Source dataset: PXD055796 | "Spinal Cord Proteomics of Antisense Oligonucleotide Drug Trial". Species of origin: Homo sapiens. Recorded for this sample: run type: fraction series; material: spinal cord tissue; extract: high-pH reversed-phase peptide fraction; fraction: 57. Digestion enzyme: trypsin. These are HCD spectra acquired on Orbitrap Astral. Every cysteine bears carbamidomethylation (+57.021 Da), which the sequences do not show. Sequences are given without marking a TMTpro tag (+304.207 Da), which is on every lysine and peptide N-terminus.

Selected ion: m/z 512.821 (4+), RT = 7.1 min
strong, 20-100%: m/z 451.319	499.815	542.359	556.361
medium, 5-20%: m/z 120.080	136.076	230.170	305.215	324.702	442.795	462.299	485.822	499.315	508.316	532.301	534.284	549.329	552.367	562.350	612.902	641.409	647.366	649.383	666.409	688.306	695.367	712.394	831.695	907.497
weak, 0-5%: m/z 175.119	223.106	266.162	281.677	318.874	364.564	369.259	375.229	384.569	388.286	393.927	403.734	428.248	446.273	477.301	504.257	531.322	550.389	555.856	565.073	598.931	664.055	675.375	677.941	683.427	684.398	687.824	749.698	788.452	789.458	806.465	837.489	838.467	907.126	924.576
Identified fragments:
ion	m/z
y1	451.319
y2	552.367
y3	666.409
b1^2+	369.259
b2^2+	442.795
b3^2+	499.815
b4^2+	556.361
b5^2+	612.902
b6^2+	641.409
y3-NH3	649.383
y3-H2O^2+	324.702
y4-H2O^2+	375.229
y5-H2O	806.465
y5-H2O^2+	403.734
y9-H2O^2+	647.366
b7-NH3^2+	683.427
p-H2O^4+	508.316
immonium F	120.080
whole tag	305.215
Rank 1: KFNILGTNTK
Posterior probability: 99%
Mods: only the fixed ones
Molecular formula: C75[13C]21H161N17[15N]6O24
Protein: Signal transducer and activator of transcription 3 (STAT3, P40763)
Residues: 383-392
Precursor neutral mass: 2047.255 Da
Residues the ladder does not order: none